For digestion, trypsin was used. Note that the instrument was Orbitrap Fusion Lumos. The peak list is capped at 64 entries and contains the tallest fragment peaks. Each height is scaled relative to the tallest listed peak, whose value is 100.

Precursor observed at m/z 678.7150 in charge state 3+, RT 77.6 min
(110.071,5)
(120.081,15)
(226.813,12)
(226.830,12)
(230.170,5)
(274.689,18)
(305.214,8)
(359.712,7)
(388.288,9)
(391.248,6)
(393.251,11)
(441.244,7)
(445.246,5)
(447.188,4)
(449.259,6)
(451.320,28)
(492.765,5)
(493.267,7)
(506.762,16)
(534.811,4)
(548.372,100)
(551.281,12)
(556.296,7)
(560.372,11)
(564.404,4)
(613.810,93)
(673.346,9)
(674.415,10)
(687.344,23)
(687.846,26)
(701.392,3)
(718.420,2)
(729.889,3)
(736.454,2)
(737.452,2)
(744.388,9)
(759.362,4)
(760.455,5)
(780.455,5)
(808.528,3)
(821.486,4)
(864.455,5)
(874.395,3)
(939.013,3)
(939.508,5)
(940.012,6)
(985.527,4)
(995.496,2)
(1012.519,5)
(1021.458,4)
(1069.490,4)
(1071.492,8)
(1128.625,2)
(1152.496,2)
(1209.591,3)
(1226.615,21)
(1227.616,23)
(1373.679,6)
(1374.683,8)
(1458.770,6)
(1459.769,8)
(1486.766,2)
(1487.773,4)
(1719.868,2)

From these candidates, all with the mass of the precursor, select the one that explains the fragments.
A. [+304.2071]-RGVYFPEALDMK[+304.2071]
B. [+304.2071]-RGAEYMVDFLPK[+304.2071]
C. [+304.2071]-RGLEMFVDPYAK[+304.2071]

The answer is [+304.2071]-RGAEYMVDFLPK[+304.2071], option B.

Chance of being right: 99%
Peak identities:
548.37  y2
613.81  b8++
451.32  y1
687.85  b9++ isotope
1227.62  b8 isotope
687.34  b9++
1226.62  b8
274.69  y2++
506.76  b6++
120.08  immonium F
305.21  tag ion
1459.77  a10 isotope
1374.68  b9 isotope
359.71  b4++
441.24  b5++
556.30  b7++
1373.68  b9
1458.77  a10
864.46  b5-NH3
1012.52  b6
1487.77  b10 isotope
1209.59  b8-NH3
701.39  b4-NH3
808.53  y4
995.50  b6-NH3
1486.77  b10
718.42  b4